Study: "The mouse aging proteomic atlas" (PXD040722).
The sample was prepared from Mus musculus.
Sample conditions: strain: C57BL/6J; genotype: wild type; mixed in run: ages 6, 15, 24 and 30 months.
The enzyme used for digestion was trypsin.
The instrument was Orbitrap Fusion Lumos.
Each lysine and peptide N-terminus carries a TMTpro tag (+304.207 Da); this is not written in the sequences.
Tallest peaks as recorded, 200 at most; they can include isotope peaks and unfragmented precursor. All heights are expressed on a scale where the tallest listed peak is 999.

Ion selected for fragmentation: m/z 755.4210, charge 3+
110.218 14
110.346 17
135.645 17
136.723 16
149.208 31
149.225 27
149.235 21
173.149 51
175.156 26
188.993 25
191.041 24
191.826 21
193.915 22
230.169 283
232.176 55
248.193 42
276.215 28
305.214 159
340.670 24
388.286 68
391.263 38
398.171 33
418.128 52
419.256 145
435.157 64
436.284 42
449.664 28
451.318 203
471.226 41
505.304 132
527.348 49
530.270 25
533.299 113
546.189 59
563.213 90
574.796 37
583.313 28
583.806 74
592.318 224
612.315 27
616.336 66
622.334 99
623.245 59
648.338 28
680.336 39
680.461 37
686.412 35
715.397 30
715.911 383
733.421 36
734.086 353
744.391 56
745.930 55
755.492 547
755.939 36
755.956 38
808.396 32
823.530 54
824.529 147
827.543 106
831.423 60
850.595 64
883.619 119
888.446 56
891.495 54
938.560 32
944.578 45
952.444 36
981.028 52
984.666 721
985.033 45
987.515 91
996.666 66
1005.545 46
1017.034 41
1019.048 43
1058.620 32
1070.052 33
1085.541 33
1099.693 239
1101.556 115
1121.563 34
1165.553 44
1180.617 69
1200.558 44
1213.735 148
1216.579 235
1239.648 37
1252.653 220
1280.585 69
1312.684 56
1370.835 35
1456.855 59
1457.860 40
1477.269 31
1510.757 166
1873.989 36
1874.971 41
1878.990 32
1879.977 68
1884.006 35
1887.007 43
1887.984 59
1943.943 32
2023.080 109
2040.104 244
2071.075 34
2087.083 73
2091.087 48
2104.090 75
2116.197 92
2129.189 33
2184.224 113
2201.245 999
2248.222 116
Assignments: 451.318 = y(1)+ +K | 883.619 = y(2)+ +K | 984.666 = y(3)+ +T | 1099.693 = y(4)+ +N[Deamidated] | 1213.735 = y(5)+ +N | 1456.855 = y(8)+ +SGV | 419.256 = b(1)+ +N | 533.299 = b(2)+ +N | 680.336 = b(3)+ +M[Oxidation] | 808.396 = b(4)+ +Q | 952.444 = b(6)+ +SG | 1165.553 = b(8)+ +VN | 1280.585 = b(9)+ +N[Deamidated] | 616.336 = b(3)-CH4SO+ | 744.391 = b(4)-CH4SO+ | 831.423 = b(5)-CH4SO+ | 888.446 = b(6)-CH4SO+ | 987.515 = b(7)-CH4SO+ | 1101.556 = b(8)-CH4SO+ | 1216.579 = b(9)-CH4SO+ | 391.263 = a(1)+ | 505.304 = a(2)+ | 734.086 = p-CH4SO+++ | 305.214 = whole tag | 1457.860 = y(8)+ isotope
Top hit: NNM[Oxidation]QSGVNN[Deamidated]TKK (confident, 99%)
Mass error: -0.0 ppm | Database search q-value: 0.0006 | From protein: NADH dehydrogenase [ubiquinone] iron-sulfur protein 4, mitochondrial (Ndufs4, Q9CXZ1) | Protein positions: 85-96